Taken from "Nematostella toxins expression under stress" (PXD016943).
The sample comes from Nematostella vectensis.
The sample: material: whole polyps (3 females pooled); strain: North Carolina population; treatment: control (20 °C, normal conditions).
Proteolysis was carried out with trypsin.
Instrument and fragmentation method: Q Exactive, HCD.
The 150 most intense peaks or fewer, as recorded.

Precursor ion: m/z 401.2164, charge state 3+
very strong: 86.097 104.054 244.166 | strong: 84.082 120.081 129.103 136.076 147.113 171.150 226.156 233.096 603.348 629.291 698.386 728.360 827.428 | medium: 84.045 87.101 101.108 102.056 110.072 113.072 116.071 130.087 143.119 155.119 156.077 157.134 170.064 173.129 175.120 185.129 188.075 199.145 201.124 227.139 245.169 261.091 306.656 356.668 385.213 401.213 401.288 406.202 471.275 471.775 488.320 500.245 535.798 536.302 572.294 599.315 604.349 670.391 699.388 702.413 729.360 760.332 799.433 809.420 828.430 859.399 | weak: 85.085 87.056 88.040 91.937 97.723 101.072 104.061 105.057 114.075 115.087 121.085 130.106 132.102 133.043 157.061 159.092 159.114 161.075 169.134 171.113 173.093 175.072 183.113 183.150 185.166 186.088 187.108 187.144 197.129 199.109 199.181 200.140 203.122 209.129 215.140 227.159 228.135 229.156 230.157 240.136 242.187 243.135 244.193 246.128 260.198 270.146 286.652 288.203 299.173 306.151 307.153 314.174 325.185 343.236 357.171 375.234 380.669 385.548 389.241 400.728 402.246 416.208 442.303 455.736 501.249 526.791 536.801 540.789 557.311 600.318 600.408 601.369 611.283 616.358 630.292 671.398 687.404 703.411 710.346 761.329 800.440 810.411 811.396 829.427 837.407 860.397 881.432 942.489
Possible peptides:
1. MELRDDVVPK	0.99
PTMs: none
Formula: C51H88N14O17S
Monoisotopic mass: 1200.6173 Da
Precursor mass error: +8.4 ppm
Cleavages seen: 6 of 9
Species: Nematostella vectensis
Observed mass: 1200.627 Da
Termini: one end was not made by the enzyme
Order not shown by the fragments: L3-D6
Peak annotations: 147.11 y1; 244.17 y2; 343.24 y3; 442.30 y4; 471.28 y8++; 535.80 y9++; 261.09 b2; 760.33 b6; 380.67 b6++; 859.40 b7; 129.10 y1-H2O; 130.09 y1-NH3; 226.16 y2-H2O; 227.14 y2-NH3; 526.79 y9-H2O++; 233.10 a2; 401.21 precursor+++; 314.17 int(DVV); 500.25 int(LRDD); 84.05 Imm-E-H2O; 84.08 Imm-K-NH3; 86.10 Imm-L/I; 88.04 Imm-D; 101.11 Imm-K; 102.06 Imm-E; 104.05 Imm-M; 85.09 Imm-K-NH3 13C; 87.10 Imm-L/I 13C; 105.06 Imm-M 13C; 130.11 y1-H2O 13C; 227.16 y2-H2O 13C; 245.17 y2 13C; 471.78 y8++ 13C; 501.25 int(LRDD) 13C; 536.30 y9++ 13C; 536.80 y9++ 13C2; 761.33 b6 13C; 860.40 b7 13C